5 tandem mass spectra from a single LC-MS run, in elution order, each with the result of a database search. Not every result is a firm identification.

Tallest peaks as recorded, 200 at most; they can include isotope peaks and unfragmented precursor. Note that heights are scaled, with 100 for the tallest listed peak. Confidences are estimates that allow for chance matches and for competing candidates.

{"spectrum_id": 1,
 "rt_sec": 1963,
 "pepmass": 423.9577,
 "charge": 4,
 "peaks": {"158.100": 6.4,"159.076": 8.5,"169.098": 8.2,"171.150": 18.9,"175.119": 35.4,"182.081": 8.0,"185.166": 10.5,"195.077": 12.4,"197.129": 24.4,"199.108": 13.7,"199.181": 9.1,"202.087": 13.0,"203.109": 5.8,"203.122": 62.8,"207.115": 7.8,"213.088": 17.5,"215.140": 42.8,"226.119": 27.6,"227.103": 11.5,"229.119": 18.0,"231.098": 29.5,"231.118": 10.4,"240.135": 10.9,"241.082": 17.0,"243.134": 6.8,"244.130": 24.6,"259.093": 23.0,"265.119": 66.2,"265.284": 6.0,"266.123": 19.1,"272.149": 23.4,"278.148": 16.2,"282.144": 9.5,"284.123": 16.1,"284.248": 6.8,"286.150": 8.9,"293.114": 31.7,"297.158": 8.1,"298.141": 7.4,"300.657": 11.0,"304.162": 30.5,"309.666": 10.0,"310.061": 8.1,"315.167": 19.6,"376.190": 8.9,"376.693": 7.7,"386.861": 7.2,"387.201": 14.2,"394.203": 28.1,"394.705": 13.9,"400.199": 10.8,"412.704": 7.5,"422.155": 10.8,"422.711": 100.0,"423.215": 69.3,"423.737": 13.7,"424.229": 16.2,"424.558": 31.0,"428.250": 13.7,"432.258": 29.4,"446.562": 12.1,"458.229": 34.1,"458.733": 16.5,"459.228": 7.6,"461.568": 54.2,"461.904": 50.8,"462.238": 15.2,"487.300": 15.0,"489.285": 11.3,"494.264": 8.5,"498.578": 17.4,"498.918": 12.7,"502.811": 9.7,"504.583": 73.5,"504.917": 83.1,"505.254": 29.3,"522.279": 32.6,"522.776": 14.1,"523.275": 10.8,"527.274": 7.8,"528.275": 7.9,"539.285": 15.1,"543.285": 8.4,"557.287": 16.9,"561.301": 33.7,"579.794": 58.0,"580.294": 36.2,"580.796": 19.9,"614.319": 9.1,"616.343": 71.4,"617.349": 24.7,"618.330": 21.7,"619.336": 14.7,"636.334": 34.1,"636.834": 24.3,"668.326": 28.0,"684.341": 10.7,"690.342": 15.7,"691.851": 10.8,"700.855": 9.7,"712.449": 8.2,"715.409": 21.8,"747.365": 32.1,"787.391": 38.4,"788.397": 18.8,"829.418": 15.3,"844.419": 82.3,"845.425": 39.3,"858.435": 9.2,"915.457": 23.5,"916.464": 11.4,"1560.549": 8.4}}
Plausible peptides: {"YEEIDKAPE[Carbamidomethyl]EKER": "35%", "YEEIDKAPEE[Carbamidomethyl]KER": "15%", "YEEIDK[Carbamidomethyl]APEEKER": "10%"}
Same sequence; the site is what is uncertain.
Peak labels for the first candidate: 175.119 = y1; 265.119 = a2; 266.123 = a2 13C; 272.149 = y4-H2O++; 282.144 = y6+++; 286.150 = y2-H2O; 293.114 = b2; 304.162 = y2; 315.167 = internal-DKA; 386.861 = y9+++; 422.155 = b3; 428.250 = internal-IDKA; 432.258 = y3; 458.229 = y7++; 458.733 = y7++ 13C; 522.279 = y8++; 522.776 = y8++ 13C; 523.275 = y8++ 13C2; 543.285 = y4-H2O; 561.301 = y4; 579.794 = y9++; 580.294 = y9++ 13C; 580.796 = y9++ 13C2; 636.334 = y10++; 636.834 = y10++ 13C; 691.851 = y11-H2O++; 700.855 = y11++; 747.365 = y5; 844.419 = y6; 845.425 = y6 13C; 915.457 = y7; 916.464 = y7 13C

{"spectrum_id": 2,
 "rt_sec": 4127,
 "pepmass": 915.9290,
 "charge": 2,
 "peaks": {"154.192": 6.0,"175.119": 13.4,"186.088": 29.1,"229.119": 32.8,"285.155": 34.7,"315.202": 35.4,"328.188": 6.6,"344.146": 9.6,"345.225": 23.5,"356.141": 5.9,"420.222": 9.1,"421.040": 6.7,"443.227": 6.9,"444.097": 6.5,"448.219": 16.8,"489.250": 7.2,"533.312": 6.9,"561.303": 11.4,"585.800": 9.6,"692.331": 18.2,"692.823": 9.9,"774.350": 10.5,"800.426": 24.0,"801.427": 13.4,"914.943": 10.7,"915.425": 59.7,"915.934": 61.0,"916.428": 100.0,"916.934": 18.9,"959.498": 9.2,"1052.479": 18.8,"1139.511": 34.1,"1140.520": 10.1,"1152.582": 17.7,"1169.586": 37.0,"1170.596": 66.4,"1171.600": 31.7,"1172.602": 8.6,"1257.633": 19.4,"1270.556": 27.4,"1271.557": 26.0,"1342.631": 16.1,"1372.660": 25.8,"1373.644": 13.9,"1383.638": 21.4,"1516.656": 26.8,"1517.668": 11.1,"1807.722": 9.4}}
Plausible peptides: {"ANVYLMSHPEEAC[Propionamide]PAK": "70%"}
Peak labels: 186.088 = b2; 285.155 = b3; 315.202 = y3; 356.141 = internal-MSH; 420.222 = a4; 448.219 = b4; 489.250 = y4; 533.312 = a5; 561.303 = b5; 915.934 = precursor++; 916.428 = precursor++ 13C; 916.934 = precursor++ 13C2; 1052.479 = y9; 1139.511 = y10; 1140.520 = y10 13C; 1270.556 = y11; 1271.557 = y11 13C; 1383.638 = y12; 1516.656 = b13; 1517.668 = b13 13C

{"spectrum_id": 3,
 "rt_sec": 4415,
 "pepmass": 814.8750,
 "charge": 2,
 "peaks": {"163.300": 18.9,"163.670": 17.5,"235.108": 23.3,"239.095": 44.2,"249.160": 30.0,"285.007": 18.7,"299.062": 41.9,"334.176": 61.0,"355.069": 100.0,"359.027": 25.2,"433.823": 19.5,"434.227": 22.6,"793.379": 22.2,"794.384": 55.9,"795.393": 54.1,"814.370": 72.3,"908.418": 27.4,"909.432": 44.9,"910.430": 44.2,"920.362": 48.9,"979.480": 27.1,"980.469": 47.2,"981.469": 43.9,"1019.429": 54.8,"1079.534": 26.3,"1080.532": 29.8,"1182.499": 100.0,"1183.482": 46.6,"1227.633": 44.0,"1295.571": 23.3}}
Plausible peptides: {"VAYIYVD[Carbamidomethyl]ENDNEK": "10%", "VAYIYVDEND[Carbamidomethyl]NEK": "10%", "VAYIYVDENDNE[Carbamidomethyl]K": "10%", "VAYIYVDE[Carbamidomethyl]NDNEK": "5%"}
Same sequence; the site is what is uncertain.
Peak labels for the first candidate: 334.176 = b3; 920.362 = y7; 1019.429 = y8; 1182.499 = y9; 1295.571 = y10

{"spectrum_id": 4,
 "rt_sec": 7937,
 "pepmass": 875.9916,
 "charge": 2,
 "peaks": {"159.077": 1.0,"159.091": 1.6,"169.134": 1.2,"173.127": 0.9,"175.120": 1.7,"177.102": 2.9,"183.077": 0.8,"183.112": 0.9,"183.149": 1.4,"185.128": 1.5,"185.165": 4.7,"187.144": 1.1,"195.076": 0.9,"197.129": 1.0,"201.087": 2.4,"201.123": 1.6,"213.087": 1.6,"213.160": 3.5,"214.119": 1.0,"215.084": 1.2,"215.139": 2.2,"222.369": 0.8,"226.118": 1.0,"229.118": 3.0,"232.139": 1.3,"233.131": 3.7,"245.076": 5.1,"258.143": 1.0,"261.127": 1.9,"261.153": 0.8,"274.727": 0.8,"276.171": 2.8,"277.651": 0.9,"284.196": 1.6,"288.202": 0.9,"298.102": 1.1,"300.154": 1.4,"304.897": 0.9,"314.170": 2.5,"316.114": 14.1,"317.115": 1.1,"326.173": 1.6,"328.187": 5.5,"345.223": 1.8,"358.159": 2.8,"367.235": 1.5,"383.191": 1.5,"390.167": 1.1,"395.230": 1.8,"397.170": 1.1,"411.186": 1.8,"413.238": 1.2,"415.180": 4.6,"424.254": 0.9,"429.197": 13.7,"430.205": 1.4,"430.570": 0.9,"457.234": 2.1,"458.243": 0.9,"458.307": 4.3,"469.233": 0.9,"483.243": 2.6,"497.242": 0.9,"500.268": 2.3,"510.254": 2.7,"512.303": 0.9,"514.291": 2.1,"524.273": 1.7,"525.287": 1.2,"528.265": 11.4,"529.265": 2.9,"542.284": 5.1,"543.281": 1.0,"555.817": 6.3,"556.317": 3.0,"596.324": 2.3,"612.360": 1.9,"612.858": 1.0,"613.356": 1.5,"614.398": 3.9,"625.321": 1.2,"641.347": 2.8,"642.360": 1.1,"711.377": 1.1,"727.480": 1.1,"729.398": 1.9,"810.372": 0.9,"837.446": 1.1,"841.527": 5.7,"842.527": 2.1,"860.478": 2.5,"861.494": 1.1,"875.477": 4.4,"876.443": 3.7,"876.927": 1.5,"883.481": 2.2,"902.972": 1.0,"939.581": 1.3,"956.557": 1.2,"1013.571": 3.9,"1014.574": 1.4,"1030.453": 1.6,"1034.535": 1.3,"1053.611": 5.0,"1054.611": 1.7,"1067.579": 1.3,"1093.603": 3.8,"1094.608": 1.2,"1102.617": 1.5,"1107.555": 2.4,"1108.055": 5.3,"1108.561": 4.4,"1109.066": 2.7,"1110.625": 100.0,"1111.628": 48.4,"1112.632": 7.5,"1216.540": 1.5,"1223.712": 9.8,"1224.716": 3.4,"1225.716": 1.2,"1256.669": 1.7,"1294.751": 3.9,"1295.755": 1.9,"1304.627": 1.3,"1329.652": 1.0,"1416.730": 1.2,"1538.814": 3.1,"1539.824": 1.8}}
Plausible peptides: unassigned

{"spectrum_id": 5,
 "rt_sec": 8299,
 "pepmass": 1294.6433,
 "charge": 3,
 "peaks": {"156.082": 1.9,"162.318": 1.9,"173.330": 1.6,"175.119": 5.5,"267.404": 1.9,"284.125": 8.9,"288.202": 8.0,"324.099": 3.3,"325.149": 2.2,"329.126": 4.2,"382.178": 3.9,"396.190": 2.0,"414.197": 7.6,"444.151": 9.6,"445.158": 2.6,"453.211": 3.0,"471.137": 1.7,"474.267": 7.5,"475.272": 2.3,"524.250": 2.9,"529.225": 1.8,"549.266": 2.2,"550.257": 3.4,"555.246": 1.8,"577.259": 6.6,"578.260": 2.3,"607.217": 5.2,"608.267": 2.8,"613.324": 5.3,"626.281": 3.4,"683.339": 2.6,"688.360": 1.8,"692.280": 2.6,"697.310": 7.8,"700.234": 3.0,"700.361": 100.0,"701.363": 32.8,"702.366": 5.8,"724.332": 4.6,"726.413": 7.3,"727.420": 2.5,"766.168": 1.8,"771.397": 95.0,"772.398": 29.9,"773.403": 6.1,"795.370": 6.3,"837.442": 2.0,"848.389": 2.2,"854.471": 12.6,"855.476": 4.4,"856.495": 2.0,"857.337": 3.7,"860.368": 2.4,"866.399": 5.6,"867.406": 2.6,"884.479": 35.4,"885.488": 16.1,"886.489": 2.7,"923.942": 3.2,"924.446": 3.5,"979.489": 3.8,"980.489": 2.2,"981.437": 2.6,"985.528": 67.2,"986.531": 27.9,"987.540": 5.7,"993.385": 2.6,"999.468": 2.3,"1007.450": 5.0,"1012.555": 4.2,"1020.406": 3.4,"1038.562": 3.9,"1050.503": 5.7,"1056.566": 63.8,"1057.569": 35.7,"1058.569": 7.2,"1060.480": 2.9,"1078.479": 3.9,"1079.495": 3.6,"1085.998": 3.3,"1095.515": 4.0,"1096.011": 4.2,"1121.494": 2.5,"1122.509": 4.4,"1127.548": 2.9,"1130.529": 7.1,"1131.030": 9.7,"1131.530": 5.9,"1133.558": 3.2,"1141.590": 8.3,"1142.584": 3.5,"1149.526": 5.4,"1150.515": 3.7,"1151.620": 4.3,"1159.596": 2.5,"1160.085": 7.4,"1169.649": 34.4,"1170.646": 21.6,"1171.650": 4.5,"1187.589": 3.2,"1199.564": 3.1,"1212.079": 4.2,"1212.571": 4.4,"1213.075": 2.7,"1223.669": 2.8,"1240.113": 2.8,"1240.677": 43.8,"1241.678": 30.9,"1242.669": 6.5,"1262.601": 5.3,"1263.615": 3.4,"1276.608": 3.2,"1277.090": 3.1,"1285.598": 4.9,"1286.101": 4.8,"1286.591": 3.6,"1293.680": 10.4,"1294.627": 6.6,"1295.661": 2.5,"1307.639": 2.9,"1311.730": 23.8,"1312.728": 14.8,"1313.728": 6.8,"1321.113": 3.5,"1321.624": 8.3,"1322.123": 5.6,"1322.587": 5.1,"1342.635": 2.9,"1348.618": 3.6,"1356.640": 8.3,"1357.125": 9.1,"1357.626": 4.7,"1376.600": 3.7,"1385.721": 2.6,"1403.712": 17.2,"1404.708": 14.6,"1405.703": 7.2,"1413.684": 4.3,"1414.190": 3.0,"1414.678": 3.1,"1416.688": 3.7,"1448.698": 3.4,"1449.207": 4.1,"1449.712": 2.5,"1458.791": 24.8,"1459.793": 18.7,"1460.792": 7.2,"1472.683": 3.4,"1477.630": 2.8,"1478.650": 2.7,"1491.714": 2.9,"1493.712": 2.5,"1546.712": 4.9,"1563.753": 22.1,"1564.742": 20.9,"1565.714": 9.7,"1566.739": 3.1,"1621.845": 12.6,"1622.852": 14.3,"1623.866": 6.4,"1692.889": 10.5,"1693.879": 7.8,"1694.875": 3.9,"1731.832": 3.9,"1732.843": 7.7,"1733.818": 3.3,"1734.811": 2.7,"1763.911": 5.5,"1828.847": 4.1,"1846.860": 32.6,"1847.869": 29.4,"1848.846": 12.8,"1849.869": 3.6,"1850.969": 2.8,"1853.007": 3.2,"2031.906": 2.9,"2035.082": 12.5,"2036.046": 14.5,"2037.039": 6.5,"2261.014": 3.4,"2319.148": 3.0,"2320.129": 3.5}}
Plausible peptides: {"IKGGQELQGTEVYC[Carbamidomethyl]PADPSSAAYFAALATLAPEGEIR with an M+1 precursor": "99%"}
Backbone bonds with an ion: 26 of 36
Peak labels: 175.119 = y1; 284.125 = internal-PAD; 288.202 = y2; 324.099 = internal-YC[Carbamidomethyl]; 329.126 = internal-C[Carbamidomethyl]PA; 382.178 = internal-AYF; 414.197 = internal-PSSAA; 444.151 = internal-C[Carbamidomethyl]PAD; 445.158 = internal-C[Carbamidomethyl]PAD 13C; 453.211 = internal-AAYF; 474.267 = y4; 475.272 = y4 13C; 577.259 = internal-PSSAAY; 578.260 = internal-PSSAAY 13C; 613.324 = b6; 683.339 = y6-NH3; 700.361 = y6; 701.363 = y6 13C; 702.366 = y6 13C2; 726.413 = b7; 727.420 = b7 13C; 771.397 = y7; 772.398 = y7 13C; 773.403 = y7 13C2; 837.442 = b8-NH3; 854.471 = b8; 855.476 = b8 13C; 884.479 = y8; 885.488 = y8 13C; 886.489 = y8 13C2; 923.942 = b17++; 924.446 = b17++ 13C; 985.528 = y9; 986.531 = y9 13C; 987.540 = y9 13C2; 1007.450 = b19-NH3++; 1012.555 = b10; 1038.562 = y10-H2O; 1056.566 = y10; 1057.569 = y10 13C; 1058.569 = y10 13C2; 1085.998 = b21-H2O++; 1130.529 = b22++; 1131.030 = b22++ 13C; 1131.530 = b22++ 13C2; 1141.590 = b11; 1142.584 = b11 13C; 1159.596 = y23++; 1169.649 = y11; 1170.646 = y11 13C; 1171.650 = y11 13C2; 1223.669 = y12-NH3; 1240.677 = y12; 1241.678 = y12 13C; 1277.090 = b24-NH3++; 1285.598 = b24++; 1286.101 = b24++ 13C; 1311.730 = y13; 1312.728 = y13 13C; 1313.728 = y13 13C2; 1321.113 = b25++; 1321.624 = b25++ 13C; 1322.123 = b25++ 13C2; 1356.640 = b26++; 1385.721 = b13-H2O; 1403.712 = b13; 1404.708 = b13 13C; 1405.703 = b13 13C2; 1448.698 = b28++; 1449.207 = b28++ 13C; 1449.712 = b28++ 13C2; 1458.791 = y14; 1459.793 = y14 13C; 1460.792 = y14 13C2; 1546.712 = b14-NH3; 1563.753 = b14; 1621.845 = y15; 1622.852 = y15 13C; 1623.866 = y15 13C2; 1692.889 = y16; 1693.879 = y16 13C; 1694.875 = y16 13C2; 1731.832 = b16; 1732.843 = b34++; 1763.911 = y17; 1828.847 = b17-H2O; 1846.860 = b17; 1847.869 = b17 13C; 1850.969 = y18

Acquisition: The biological source of the sample is Aquifex aeolicus. Digestion enzyme: trypsin. Data were collected with HCD fragmentation on Q Exactive.